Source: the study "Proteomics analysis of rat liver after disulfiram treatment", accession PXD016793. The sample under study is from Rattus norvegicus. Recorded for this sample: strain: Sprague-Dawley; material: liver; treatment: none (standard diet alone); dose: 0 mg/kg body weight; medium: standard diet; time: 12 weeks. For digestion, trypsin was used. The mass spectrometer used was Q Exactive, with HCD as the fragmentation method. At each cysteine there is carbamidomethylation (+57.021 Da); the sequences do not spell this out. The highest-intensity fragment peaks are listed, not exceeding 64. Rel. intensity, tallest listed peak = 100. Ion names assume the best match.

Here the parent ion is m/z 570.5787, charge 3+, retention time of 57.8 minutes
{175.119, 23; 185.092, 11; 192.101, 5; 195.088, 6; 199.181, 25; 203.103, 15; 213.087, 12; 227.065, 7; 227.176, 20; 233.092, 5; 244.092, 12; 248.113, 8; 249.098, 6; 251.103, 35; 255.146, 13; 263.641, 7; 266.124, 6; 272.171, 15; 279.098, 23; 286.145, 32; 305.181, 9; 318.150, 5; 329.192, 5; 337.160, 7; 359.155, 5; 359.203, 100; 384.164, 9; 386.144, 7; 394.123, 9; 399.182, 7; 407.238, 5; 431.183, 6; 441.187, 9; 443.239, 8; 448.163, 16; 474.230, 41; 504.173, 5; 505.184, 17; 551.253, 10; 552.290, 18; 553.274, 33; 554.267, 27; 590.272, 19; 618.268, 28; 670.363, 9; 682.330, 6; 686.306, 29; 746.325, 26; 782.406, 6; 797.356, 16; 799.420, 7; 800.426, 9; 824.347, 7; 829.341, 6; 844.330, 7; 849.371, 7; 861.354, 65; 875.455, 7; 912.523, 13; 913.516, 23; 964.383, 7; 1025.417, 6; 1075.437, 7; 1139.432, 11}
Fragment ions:
ion	m/z
y1	175.119
y2	272.171
y3	359.203
y4	474.230
y5++	286.145
y6	686.306
y7	849.371
y8	964.383
b3	448.163
b4	505.184
b5	618.268
b6	746.325
b7	861.354
b7++	431.183
b9	1139.432
y2-NH3	255.146
y5-H2O	553.274
y9-NH3	1075.437
b3-CH4SO	384.164
b4-CH4SO	441.187
b4-H2O++	244.092
b5-CH4SO	554.267
b6-CH4SO	682.330
b7-CH4SO	797.356
b7-NH3	844.330
a5	590.272
int(SP)	185.092
int(HG)	195.088
int(DP)	213.087
int(DY-CO)	251.103
int(DY)	279.098
int(DYD)	394.123
Proposed peptides:
- M(ox)YHGIQDYDPDSPR, probability 99%
Mods: oxidation on M1
Chemical formula: C73H104N20O26S
Calculated mass: 1708.7151 Da
Explained intensity: 70%
Bond coverage: 11 of 13
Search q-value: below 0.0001
From protein: Phytanoyl-CoA dioxygenase, peroxisomal (Phyh, P57093)
Neutral mass: 1708.714 Da
Order taken from the database: M1-H3